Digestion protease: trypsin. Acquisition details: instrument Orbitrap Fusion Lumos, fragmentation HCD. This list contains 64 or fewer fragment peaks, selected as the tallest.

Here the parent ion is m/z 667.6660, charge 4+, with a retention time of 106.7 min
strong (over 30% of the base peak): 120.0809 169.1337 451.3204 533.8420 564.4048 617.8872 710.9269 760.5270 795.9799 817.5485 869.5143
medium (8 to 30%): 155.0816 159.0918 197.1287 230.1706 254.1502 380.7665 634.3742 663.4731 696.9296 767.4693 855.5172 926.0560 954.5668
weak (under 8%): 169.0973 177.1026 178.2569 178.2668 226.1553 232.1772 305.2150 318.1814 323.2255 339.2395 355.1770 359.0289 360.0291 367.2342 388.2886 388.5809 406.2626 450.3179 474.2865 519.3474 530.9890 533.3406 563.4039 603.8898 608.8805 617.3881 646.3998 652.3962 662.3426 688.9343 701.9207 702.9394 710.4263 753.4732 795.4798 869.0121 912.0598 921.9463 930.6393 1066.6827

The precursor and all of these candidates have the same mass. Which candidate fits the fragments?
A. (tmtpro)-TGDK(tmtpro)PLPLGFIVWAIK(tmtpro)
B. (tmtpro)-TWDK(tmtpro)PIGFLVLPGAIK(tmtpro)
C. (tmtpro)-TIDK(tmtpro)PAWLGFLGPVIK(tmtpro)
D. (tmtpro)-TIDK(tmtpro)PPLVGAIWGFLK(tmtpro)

C

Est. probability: 0.99
Peak identities: y2 at 564.4048, b9++ at 795.9799, y1 at 451.3204, b6++ at 617.8872, b7++ at 710.9269, b4++ at 533.8420, y4 at 760.5270, b10++ at 869.5143, y5 at 817.5485, imm F at 120.0809, internal PV-CO at 169.1337, b8++ at 767.4693, y4++ at 380.7665, imm W at 159.0918, internal PV at 197.1287, y3 at 663.4731, internal GP at 155.0816, b3 at 634.3742, b12++ at 954.5668, internal GPV at 254.1502, b11++ at 926.0560, intact tag at 305.2150, b1 at 406.2626, internal PAW at 355.1770, b6-H2O++ at 608.8805, b2 at 519.3474, internal LGPV at 367.2342, y6 at 930.6393, b4 at 1066.6827, b7-H2O++ at 701.9207, internal LGF at 318.1814, internal PA at 169.0973